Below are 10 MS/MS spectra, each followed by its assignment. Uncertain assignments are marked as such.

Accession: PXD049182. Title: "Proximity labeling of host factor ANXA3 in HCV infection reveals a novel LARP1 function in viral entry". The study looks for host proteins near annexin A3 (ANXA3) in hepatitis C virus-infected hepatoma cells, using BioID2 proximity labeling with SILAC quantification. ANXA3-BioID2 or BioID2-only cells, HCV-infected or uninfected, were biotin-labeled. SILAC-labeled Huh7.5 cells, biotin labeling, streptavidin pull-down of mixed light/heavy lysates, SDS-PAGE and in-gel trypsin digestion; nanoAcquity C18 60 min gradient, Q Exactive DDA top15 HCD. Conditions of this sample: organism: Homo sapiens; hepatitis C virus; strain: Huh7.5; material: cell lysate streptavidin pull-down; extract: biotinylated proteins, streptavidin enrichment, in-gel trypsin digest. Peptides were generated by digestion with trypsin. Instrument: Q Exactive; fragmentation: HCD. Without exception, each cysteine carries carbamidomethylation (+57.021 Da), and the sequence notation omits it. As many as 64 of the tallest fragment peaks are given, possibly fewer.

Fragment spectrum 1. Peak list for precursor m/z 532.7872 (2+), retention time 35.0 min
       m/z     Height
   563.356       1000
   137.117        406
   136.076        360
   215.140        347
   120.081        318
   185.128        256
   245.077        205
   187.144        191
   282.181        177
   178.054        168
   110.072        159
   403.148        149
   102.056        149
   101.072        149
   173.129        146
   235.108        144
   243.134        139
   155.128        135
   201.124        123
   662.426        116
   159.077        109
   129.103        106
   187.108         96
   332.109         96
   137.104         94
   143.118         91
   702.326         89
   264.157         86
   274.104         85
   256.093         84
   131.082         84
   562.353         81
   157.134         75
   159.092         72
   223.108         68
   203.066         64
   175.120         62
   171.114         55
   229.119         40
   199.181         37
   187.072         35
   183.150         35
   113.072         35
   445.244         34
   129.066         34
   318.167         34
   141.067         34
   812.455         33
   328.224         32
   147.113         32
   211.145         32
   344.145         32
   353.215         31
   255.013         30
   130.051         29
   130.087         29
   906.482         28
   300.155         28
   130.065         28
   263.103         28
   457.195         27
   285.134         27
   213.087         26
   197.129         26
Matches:
#1 ASDEVPLAPR[+10.0083] (0.99)
Calculated monoisotopic mass: 1063.5537 Da | Matched intensity: 34% | Cleavages seen: 7 of 9 | Source protein: Adenosine 3'-phospho 5'-phosphosulfate transporter 1 (SLC35B2, Q8TB61) | Protein positions: 88-97 | Stretches of unproven order: A1-S2, P6-L7
Assignments: 563.36 = y5; 185.13 = y1; 282.18 = y2; 403.15 = b4; 102.06 = immonium E; 662.43 = y6; 159.08 = b2; 332.11 = SDE internal; 274.10 = b3; 256.09 = b3-H2O; 131.08 = a2; 141.07 = b2-H2O; 344.15 = DEV internal; 353.22 = y3

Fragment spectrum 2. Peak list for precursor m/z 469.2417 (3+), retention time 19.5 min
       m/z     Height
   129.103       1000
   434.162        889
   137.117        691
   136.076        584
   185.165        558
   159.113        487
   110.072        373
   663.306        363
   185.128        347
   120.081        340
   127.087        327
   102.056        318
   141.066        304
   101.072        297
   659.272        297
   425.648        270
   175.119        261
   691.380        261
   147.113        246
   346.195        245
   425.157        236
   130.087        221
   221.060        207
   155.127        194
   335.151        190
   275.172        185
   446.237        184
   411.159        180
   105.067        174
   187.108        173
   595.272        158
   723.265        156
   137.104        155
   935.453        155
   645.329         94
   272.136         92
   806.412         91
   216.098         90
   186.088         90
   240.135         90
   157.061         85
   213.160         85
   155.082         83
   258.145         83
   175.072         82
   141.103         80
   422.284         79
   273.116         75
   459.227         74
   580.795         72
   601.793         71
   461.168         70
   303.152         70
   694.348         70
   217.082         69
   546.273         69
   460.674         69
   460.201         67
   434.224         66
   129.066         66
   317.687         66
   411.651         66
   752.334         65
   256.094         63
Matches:
#1 VSQGVEDGPDTK[+8.0142]R[+10.0083] (0.99)
Calculated monoisotopic mass: 1404.6964 Da | Matched intensity: 21% | Cleavages seen: 8 of 12 | Source protein: SUMO-activating enzyme subunit 1 (SAE1, Q9UBE0) | Protein positions: 184-196 | Stretches of unproven order: V1-S2, G4-V5, P9-D10, T11-K12
Assignments: 159.11 = a2; 185.13 = y1; 102.06 = immonium E; 101.07 = immonium Q; 691.38 = y6; 346.20 = y6(2+); 187.11 = b2; 935.45 = y8; 806.41 = y7; 422.28 = y3; 459.23 = y8-H2O(2+); 601.79 = y11-NH3(2+); 546.27 = y10(2+); 317.69 = y5(2+)

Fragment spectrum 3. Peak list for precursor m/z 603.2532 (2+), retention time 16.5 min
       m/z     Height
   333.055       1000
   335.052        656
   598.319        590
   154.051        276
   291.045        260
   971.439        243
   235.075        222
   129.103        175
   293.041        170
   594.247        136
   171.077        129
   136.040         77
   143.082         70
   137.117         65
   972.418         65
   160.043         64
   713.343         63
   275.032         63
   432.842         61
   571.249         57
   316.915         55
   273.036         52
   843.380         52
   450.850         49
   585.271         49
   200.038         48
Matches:
#1 SM[+15.9949]EEDPQTSR[+10.0083] (0.60)
Assignments: 598.32 = y5; 971.44 = y8; 235.08 = b2; 594.25 = prec-H2O(2+); 171.08 = b2-CH4SO; 713.34 = y6; 571.25 = prec-CH4SO(2+)

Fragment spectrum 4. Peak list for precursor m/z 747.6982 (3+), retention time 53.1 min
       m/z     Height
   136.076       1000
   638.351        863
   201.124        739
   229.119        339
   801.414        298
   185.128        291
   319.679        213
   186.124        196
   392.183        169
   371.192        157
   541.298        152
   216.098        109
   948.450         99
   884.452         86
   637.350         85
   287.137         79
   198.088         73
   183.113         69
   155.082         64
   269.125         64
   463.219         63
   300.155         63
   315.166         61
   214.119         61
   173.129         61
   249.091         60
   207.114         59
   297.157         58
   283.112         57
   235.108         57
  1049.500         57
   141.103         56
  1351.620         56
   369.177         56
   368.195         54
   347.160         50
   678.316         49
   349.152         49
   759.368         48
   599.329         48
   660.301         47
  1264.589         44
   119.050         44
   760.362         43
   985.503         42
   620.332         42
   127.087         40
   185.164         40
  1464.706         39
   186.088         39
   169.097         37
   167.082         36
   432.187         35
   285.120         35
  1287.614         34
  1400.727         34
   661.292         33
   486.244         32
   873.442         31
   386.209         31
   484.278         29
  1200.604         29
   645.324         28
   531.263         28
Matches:
#1 DLYANTVLSGGTTM[+15.9949]YPGIADR[+10.0083] (0.99)
Calculated monoisotopic mass: 2240.0659 Da | Matched intensity: 81% | Cleavages seen: 16 of 20 | Stretches of unproven order: D1-L2, N5-T6, G10-T12
Assignments: 136.08 = immonium Y; 638.35 = y6; 201.12 = a2; 229.12 = b2; 801.41 = y7; 185.13 = y1; 319.68 = y6(2+); 392.18 = b3; 371.19 = y3; 541.30 = y5; 216.10 = NT internal; 948.45 = y8; 884.45 = y8-CH4SO; 287.14 = ANT internal; 198.09 = NT-H2O internal; 155.08 = PG internal; 269.13 = ANT-H2O internal; 463.22 = b4; 300.16 = y2; 315.17 = NTV internal; 249.09 = TM[+15.9949] internal; 207.11 = YA-CO internal; 297.16 = NTV-H2O internal; 235.11 = YA internal; 1049.50 = y9; 1351.62 = y13; 678.32 = b6; 349.15 = YAN internal; 759.37 = b7-H2O; 660.30 = b6-H2O; 1264.59 = y12; 985.50 = y9-CH4SO; 127.09 = PG-CO internal; 1464.71 = y14; 186.09 = AN internal; 873.44 = b8-NH3; 484.28 = y4

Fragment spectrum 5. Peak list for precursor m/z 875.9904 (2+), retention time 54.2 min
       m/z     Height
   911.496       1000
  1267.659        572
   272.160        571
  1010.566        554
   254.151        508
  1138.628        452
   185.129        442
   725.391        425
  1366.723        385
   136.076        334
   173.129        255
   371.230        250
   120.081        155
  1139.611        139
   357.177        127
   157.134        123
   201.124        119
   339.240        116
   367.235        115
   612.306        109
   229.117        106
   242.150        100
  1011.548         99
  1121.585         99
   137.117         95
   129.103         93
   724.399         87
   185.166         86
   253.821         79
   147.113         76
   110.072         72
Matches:
#1 LASIVEQVSVLQNQGR[+10.0083] (0.99)
Calculated monoisotopic mass: 1749.9613 Da | Matched intensity: 83% | Cleavages seen: 10 of 15 | Source protein: Delta-1-pyrroline-5-carboxylate synthase (ALDH18A1, P54886) | Protein positions: 95-110 | Stretches of unproven order: L1-A2, S9-V10, Q12-Q14, G15-R16
Assignments: 911.50 = y8; 1267.66 = y11; 272.16 = b3; 1010.57 = y9; 254.15 = b3-H2O; 1138.63 = y10; 185.13 = b2; 725.39 = y6; 1366.72 = y12; 173.13 = SI-CO internal; 371.23 = ASIV internal; 357.18 = VEQ internal; 157.13 = a2; 201.12 = SI internal; 367.24 = b4-H2O; 612.31 = y5; 229.12 = VE internal; 242.15 = y2; 1121.59 = y10-NH3; 724.40 = b7-NH3

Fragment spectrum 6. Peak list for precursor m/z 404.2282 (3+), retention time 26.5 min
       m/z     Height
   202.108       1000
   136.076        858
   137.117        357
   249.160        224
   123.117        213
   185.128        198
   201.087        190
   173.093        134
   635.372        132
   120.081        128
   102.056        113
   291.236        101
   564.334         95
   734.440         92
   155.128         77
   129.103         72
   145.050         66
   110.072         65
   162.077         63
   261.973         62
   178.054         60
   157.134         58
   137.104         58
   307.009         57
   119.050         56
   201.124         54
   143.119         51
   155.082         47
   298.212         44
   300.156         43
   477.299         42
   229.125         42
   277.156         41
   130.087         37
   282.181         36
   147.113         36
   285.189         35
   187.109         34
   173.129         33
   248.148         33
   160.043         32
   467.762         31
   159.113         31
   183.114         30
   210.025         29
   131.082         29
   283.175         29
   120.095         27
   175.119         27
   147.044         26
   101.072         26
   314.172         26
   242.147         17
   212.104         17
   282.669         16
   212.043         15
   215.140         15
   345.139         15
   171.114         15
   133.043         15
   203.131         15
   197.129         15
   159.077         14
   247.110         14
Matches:
#1 YLAEVASGEK[+8.0142]K[+8.0142] (0.90)
Calculated monoisotopic mass: 1209.6576 Da | Matched intensity: 40% | Cleavages seen: 7 of 10 | Source protein: 14-3-3 protein eta (YWHAH, Q04917) | Protein positions: 133-143 | Stretches of unproven order: Y1-L2, A3-E4, G8-E9
Assignments: 136.08 = immonium Y; 137.12 = y1-H2O; 249.16 = a2; 635.37 = y6; 102.06 = immonium E; 291.24 = y2; 564.33 = y5; 734.44 = y7; 155.13 = y1; 300.16 = AEV internal; 477.30 = y4; 277.16 = b2; 467.76 = y9(2+); 314.17 = LAE internal; 282.67 = y5(2+); 345.14 = ASGE internal

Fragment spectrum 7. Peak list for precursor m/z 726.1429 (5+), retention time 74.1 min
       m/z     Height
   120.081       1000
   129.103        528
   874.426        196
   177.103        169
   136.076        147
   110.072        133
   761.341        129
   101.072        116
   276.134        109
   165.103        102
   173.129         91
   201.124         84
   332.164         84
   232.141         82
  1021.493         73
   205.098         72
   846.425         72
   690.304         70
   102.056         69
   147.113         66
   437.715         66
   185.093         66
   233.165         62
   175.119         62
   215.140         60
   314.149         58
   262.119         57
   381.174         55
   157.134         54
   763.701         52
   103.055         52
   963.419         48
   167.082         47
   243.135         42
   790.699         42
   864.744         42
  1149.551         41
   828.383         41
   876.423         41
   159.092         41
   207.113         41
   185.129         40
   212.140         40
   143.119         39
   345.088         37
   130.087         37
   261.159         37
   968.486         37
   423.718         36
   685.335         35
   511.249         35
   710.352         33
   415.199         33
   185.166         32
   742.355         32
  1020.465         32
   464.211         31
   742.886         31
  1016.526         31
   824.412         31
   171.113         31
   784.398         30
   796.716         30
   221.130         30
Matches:
#1 FRCPEALFQPCFLGMESCGIHETTFNSIM[+15.9949]K at M+3 (0.30)
#2 FRCPEALFQPCFLGM[+15.9949]ESCGIHETTFNSIMK at M+3 (0.25)
These differ only in where the modification sits.
Assignments for the leading candidate: 120.08 = immonium F; 129.10 = y1-H2O; 874.43 = b7; 110.07 = immonium H; 761.34 = b6; 101.07 = immonium Q; 1021.49 = b8; 846.43 = a7; 690.30 = b5; 102.06 = immonium E; 147.11 = y1; 437.72 = b7(2+); 381.17 = b6(2+); 1149.55 = b9; 130.09 = y1-NH3; 511.25 = b8(2+); 464.21 = b3

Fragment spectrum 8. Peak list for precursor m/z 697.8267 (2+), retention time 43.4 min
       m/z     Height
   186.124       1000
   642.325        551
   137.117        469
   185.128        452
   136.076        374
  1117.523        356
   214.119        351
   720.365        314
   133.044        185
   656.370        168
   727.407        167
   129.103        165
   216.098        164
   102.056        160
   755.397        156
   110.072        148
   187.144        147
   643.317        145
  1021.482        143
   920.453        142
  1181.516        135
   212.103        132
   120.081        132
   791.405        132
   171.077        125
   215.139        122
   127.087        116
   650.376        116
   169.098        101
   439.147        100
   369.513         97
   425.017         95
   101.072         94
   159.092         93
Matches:
#1 NVCTEAGM[+15.9949]FAIR[+10.0083] (0.99)
Calculated monoisotopic mass: 1393.6358 Da | Matched intensity: 52% | Cleavages seen: 6 of 11 | Source protein: 26S proteasome regulatory subunit 10B (PSMC6, P62333) | Protein positions: 345-356 | Stretches of unproven order: N1-V2, G7-I11
Assignments: 186.12 = a2; 185.13 = y1; 1117.52 = y10-CH4SO; 214.12 = b2; 720.37 = y6; 133.04 = immonium C(cam); 656.37 = y6-CH4SO; 727.41 = y7-CH4SO; 102.06 = immonium E; 1021.48 = y9; 920.45 = y8; 1181.52 = y10; 120.08 = immonium F; 791.41 = y7

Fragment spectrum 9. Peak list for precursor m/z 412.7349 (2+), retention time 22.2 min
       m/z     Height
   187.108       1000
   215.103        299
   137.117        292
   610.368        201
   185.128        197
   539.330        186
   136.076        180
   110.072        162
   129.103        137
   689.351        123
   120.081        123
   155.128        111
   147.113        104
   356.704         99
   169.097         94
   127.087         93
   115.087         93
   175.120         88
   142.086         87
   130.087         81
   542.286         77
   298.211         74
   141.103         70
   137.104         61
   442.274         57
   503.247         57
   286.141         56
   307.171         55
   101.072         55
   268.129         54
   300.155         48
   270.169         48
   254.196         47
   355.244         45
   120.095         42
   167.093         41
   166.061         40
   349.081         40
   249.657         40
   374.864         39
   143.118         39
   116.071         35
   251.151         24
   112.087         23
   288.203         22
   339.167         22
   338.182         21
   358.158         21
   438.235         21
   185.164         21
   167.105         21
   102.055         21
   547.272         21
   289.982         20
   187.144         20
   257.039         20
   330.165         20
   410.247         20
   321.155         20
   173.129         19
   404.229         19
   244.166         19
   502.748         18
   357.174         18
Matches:
#1 DVAPSTVK[+8.0142] (0.99)
Calculated monoisotopic mass: 823.4531 Da | Matched intensity: 45% | Cleavages seen: 6 of 7 | Source protein: Microtubule-associated protein 4 (MAP4, P27816) | Protein positions: 491-498 | Stretches of unproven order: D1-V2
Assignments: 187.11 = a2; 215.10 = b2; 137.12 = y1-H2O; 610.37 = y6; 539.33 = y5; 155.13 = y1; 442.27 = y4; 286.14 = b3; 268.13 = b3-H2O; 270.17 = y5(2+); 254.20 = y2; 355.24 = y3

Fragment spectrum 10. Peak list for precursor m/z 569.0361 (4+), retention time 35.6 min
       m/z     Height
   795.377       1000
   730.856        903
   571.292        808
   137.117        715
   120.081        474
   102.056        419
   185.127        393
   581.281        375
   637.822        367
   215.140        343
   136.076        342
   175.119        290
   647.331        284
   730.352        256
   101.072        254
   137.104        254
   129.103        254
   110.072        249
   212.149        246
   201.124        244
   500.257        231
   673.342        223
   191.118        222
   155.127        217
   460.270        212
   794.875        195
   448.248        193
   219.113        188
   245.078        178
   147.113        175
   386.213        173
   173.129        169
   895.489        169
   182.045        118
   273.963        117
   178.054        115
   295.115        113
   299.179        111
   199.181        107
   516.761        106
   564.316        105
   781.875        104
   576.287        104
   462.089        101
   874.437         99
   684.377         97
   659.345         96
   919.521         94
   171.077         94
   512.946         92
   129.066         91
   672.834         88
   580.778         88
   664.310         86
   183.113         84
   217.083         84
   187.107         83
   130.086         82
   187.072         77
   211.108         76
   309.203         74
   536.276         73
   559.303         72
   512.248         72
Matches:
#1 R[+10.0083]QAQQER[+10.0083]DELADEIANSSGK[+8.0142] (0.99)
Calculated monoisotopic mass: 2272.1038 Da | Matched intensity: 45% | Cleavages seen: 12 of 19 | Source protein: Myosin-9 (MYH9, P35579) | Protein positions: 1697-1716 | Stretches of unproven order: R1-D8
Assignments: 795.38 = b13(2+); 730.86 = b12(2+); 571.29 = y6; 137.12 = y1-H2O; 102.06 = immonium E; 581.28 = b9(2+); 637.82 = b10(2+); 101.07 = immonium Q; 212.15 = y2; 500.26 = y5; 673.34 = b11(2+); 155.13 = y1; 386.21 = y4; 299.18 = y3; 516.76 = b8(2+); 684.38 = y7